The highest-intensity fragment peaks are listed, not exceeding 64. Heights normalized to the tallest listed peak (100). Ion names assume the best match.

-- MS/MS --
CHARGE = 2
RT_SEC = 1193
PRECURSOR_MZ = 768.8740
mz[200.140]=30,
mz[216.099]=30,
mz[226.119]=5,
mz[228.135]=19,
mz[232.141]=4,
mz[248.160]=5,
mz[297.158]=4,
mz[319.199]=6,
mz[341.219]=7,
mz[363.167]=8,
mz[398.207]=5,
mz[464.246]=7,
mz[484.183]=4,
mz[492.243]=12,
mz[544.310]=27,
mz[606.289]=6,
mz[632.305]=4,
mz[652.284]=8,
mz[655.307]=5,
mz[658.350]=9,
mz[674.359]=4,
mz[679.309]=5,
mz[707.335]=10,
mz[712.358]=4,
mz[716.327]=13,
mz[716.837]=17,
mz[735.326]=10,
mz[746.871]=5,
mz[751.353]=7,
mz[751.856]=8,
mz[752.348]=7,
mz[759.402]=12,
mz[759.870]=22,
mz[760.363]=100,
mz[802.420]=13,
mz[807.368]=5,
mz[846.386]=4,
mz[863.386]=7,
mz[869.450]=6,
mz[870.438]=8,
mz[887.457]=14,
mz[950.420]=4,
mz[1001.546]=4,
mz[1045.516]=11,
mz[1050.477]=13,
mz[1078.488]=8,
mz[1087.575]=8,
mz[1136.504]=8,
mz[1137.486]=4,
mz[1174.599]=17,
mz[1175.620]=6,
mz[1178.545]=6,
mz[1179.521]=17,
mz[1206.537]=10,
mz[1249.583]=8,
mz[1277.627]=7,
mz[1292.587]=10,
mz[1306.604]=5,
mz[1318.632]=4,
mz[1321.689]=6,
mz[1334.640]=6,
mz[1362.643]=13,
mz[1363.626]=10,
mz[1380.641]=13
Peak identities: 232.141 [y2 +GR], 674.359 [y6], 802.420 [y7 +Q], 1045.516 [y9 +NE], 655.307 [y11++ +LE[Cation:Na]], 228.135 [b2 +NL], 341.219 [b3 +L], 492.243 [b4 +E[Cation:Na]], 606.289 [b5 +N], 735.326 [b6 +E], 863.386 [b7 +Q], 950.420 [b8 +S], 1078.488 [b9 +Q], 1206.537 [b10 +Q], 1362.643 [b12 +VG], 1292.587 [y11-NH3], 200.140 [a2], 464.246 [a4], 707.335 [a6], 1050.477 [a9], 1178.545 [a10], 1334.640 [a12], 759.870 [precursor-H2O++], 760.363 [precursor-NH3++], 216.099 [int. QS]
Match: NLLENEQSQQVGR + a sodium ion in place of a proton (+21.982 Da) (site open) (confidence 90%)

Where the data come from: The sample originates from Galleria mellonella. Conditions of this sample: material: saliva; time: larva; medium: beeswax. The digestion used trypsin. The peptides were measured on Q Exactive HF.